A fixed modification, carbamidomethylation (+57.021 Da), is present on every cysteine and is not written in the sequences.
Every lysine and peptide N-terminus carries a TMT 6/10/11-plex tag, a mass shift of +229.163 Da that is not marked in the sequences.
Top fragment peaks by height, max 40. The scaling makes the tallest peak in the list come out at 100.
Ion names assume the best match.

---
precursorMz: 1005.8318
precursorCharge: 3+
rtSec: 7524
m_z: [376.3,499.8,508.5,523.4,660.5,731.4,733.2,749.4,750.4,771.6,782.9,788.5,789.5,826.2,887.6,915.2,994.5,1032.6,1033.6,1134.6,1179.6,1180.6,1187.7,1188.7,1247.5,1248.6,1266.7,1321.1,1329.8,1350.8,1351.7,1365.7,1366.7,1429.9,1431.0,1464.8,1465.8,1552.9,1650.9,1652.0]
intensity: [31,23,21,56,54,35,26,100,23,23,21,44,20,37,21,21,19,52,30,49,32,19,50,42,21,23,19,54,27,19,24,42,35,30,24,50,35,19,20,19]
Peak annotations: 376.3 = y1, 523.4 = y2, 660.5 = y3, 788.5 = y4, 887.6 = y5, 508.5 = y6^2, 1187.7 = y8, 1350.8 = y9, 1464.8 = y10, 733.2 = y10^2, 1650.9 = y12, 826.2 = y12^2, 749.4 = b5, 1032.6 = b8, 1179.6 = b9, 1266.7 = b10, 1365.7 = b11, 915.2 = b15^2, 1247.5 = b21^2, 771.6 = y4-NH3, 731.4 = b5-H2O, 1248.6 = b10-H2O, 750.4 = b5 iso1, 789.5 = y4 iso1, 1033.6 = b8 iso1, 1180.6 = b9 iso1, 1188.7 = y8 iso1, 1366.7 = b11 iso1, 1465.8 = y10 iso1, 1652.0 = y12 iso1
Call: ESESSPGEFSVSVNYGDQVQHFK
Probability: 99%
Other candidates: nothing close
Formula: C127[13C]8H201N31[15N]2O45 | Precursor mass error: +2.4 ppm | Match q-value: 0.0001 | Residues the ladder does not order: E1-S5, P6-E8, S12-V13, G16-D17

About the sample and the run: Species of origin: Homo sapiens. Conditions of this sample: run type: fraction series; strain: Jurkat; material: cells; health: T-cell acute lymphoblastic leukemia cell line; time: 4 hours; tmt channels: vehicle (DMSO) x3, ALV1 1 µM, ALV2 1 µM; fraction: 19. Enzymatic digestion was performed using trypsin. MS instrument: Orbitrap Fusion Lumos | fragmentation: CID. Expect fragment mass errors of up to 0.5 m/z.